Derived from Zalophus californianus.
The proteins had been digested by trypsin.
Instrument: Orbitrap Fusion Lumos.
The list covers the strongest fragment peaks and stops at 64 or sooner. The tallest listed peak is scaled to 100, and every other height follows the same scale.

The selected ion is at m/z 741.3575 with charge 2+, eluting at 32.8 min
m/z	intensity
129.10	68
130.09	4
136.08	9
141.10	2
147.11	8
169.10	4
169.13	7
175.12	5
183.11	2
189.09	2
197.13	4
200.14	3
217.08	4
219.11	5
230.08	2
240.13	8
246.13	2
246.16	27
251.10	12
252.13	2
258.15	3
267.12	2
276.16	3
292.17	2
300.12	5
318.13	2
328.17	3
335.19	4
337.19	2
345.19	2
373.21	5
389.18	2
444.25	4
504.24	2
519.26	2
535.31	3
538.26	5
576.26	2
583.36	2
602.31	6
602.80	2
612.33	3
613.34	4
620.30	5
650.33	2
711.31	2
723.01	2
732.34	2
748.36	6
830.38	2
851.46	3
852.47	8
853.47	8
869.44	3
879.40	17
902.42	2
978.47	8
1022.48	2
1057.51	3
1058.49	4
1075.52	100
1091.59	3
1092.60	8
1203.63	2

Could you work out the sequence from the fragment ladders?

For the precursor at m/z 741.3575 in charge state 2+, the neutral mass is 1480.700 Da.

We read the y series from the C-terminus, starting from water plus a proton (19.018):
y1 175.12: +156.10 = R
y2 246.16: +71.04 = A
y ion 519.26: +273.10 = a gap (could be C(+57.02) + L/I, or S + W, in either order)
y ion 620.30: +101.04 = T
y ion 748.36: +128.06 = Q
y ion 879.40: +131.04 = M
y ion 978.47: +99.07 = V
y ion 1075.52: +97.05 = P
y ion 1203.63: +128.11 = K
Step from the final y ion to the whole peptide (MH+): 278.08 = a gap (could be D + Y, or M + M(+15.99), in either order)

Reading, N- to C-terminus: [gap 278.08]KPVMQT[gap 273.10]AR (unresolved stretches are given as masses).

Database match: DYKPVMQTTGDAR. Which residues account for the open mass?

The gap of 278.08 is DY, calculated 278.090.
The gap of 273.10 is TGD, calculated 273.096.
Peptide mass: 1480.698 Da (calculated).

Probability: 0.99
Identified fragments:
m/z 136.08: immonium Y
m/z 169.13: int. PV-CO
m/z 175.12: y1
m/z 197.13: int. PV
m/z 246.16: y2
m/z 251.10: a2
m/z 292.17: int. YK
m/z 328.17: int. PVM
m/z 389.18: b3-H2O
m/z 504.24: b4
m/z 519.26: y5
m/z 538.26: y10++
m/z 602.31: y11++
m/z 620.30: y6
m/z 732.34: prec-H2O++
m/z 748.36: y7
m/z 879.40: y8
m/z 978.47: y9
m/z 1057.51: y10-H2O
m/z 1058.49: y10-NH3
m/z 1075.52: y10
m/z 1203.63: y11
Apparently also in the isolation window: SETAPAAPAAPAPAEK, charge 2, m/z 739.88; its peaks: y1 147.11, b2 217.08, y2 276.16, b3 318.13, y4 444.25, y6 612.33, y9 851.46